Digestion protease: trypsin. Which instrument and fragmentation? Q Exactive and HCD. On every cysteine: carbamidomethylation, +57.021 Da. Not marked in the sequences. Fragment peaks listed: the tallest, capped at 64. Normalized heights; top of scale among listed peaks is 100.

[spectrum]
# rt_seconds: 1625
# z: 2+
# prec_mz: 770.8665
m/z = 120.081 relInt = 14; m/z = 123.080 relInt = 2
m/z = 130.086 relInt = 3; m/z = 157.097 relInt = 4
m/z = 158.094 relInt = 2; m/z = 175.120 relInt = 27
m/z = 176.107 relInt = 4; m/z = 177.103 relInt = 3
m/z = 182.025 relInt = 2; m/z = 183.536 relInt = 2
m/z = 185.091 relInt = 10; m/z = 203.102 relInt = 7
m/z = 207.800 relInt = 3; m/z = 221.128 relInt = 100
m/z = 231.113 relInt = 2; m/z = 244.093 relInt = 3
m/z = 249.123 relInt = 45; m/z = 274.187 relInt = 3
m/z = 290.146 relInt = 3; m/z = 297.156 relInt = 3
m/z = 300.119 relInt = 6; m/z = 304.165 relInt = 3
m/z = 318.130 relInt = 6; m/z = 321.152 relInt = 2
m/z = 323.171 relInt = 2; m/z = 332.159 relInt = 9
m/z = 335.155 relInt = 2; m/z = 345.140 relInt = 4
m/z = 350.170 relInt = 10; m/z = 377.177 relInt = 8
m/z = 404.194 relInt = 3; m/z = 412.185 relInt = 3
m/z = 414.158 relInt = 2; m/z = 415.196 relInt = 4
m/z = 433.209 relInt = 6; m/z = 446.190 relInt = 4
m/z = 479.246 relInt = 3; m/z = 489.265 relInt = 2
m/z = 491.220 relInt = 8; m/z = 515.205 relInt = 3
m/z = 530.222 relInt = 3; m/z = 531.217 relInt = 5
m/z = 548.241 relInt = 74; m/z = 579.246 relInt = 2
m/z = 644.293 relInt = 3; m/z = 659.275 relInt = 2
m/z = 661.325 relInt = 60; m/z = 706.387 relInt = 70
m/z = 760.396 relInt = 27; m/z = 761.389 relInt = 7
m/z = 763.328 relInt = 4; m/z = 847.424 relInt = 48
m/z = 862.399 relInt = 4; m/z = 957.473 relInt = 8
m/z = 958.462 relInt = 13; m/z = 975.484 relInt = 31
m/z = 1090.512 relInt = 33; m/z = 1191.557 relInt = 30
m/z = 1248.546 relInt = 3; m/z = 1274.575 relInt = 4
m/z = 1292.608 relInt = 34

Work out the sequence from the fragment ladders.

Neutral precursor mass: 1539.718 Da, from m/z 770.8665 at charge 2+.

y series from the C-terminal end, starting value H2O + H+ (19.018):
y1 175.120: +156.102 = R
y2 290.146: +115.026 = D
y3 377.177: +87.031 = S
y4 491.220: +114.043 = N
y5 548.241: +57.021 = G
y6 661.325: +113.084 = L/I
y7 760.396: +99.071 = V
y8 847.424: +87.028 = S
y9 975.484: +128.060 = Q
y10 1090.512: +115.028 = D
y11 1191.557: +101.045 = T
y12 1292.608: +101.051 = T
The whole peptide (MH+) lies 248.12 above the last y ion, matching a gap consistent with F + T

The b series is read from the N-terminus and starts from a proton (1.007):
b2 249.123: +248.116 = a gap consistent with F + T
b3 350.170: +101.047 = T

From these steps alone: [248.116 Da]TTDQSVLGNSDR. L = Leu or Ile.

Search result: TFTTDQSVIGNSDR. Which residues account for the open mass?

TF accounts for the 248.116 gap (calc. 248.116).
Peptide mass: 1539.717 Da (calculated).

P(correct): 99%
Explained peaks: 221.128 = a2, 548.241 = y5, 661.325 = y6, 847.424 = y8, 249.123 = b2, 1292.608 = y12, 1090.512 = y10, 975.484 = y9, 1191.557 = y11, 760.396 = y7, 175.120 = y1, 120.081 = immonium F, 958.462 = y9-NH3, 185.091 = int. TT-H2O, 350.170 = b3, 332.159 = b3-H2O, 377.177 = y3, 491.220 = y4, 957.473 = y9-H2O, 203.102 = int. TT, 433.209 = b4-H2O, 318.130 = int. TTD, 300.119 = int. TTD-H2O, 531.217 = y5-NH3, 862.399 = b8-H2O, 345.140 = int. TDQ, 763.328 = b7-H2O, 446.190 = int. TTDQ, 290.146 = y2, 244.093 = int. DQ, 479.246 = y9-H2O(2+), 644.293 = y6-NH3, 231.113 = b2-H2O, 158.094 = y1-NH3